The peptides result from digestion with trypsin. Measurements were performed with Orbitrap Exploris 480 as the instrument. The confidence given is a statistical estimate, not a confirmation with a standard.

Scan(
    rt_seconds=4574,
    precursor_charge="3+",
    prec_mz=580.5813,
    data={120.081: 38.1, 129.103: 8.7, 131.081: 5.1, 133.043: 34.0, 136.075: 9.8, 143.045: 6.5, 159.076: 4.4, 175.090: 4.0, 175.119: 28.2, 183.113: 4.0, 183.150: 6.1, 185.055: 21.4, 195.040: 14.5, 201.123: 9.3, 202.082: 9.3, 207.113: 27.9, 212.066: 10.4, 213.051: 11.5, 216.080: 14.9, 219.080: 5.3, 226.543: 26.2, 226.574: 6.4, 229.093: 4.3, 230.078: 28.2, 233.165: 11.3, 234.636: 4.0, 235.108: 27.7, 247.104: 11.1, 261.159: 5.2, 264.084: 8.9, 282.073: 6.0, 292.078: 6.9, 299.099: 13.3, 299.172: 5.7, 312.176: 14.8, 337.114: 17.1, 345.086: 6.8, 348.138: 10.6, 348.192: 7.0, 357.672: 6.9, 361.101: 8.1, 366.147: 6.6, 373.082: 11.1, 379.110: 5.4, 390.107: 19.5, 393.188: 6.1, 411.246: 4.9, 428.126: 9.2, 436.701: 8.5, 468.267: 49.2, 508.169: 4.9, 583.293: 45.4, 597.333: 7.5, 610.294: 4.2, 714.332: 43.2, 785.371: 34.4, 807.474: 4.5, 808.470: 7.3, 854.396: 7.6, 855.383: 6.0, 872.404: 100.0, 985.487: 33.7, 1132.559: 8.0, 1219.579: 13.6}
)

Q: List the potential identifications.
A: DNC(cam)MSFLSAMDGVHR
Match confidence: 99%

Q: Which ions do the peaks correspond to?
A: 120.08 = F immonium, 131.08 = int. SA-CO, 133.04 = C(cam) immonium, 159.08 = int. SA, 175.12 = y1, 183.11 = int. LS-H2O, 201.12 = int. LS, 202.08 = a2, 207.11 = int. SF-CO, 212.07 = b2-H2O, 213.05 = b2-NH3, 219.08 = int. MS, 230.08 = b2, 233.17 = int. FL-CO, 234.64 = y4²⁺, 235.11 = int. SF, 261.16 = int. FL, 264.08 = int. C(cam)M-CO, 292.08 = int. C(cam)M, 312.18 = y2, 348.14 = int. MSF-H2O, 348.19 = int. SFL, 357.67 = y6²⁺, 361.10 = int. C(cam)MS-H2O, 366.15 = int. MSF, 373.08 = b3-NH3, 379.11 = int. C(cam)MS, 390.11 = b3, 393.19 = y7²⁺, 411.25 = y3, 436.70 = y8²⁺, 468.27 = y4, 583.29 = y5, 610.29 = y11²⁺, 714.33 = y6, 785.37 = y7, 854.40 = y8-H2O, 855.38 = y8-NH3, 872.40 = y8, 985.49 = y9, 1132.56 = y10, 1219.58 = y11

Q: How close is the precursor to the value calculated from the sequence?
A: Computed m/z 580.5815, giving -0.3 ppm error.

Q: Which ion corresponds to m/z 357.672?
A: The annotation at m/z 357.672 is y6²⁺, which stands for the last 6 residues (MDGVHR), charge 2+.

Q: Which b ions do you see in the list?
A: b2 and b3.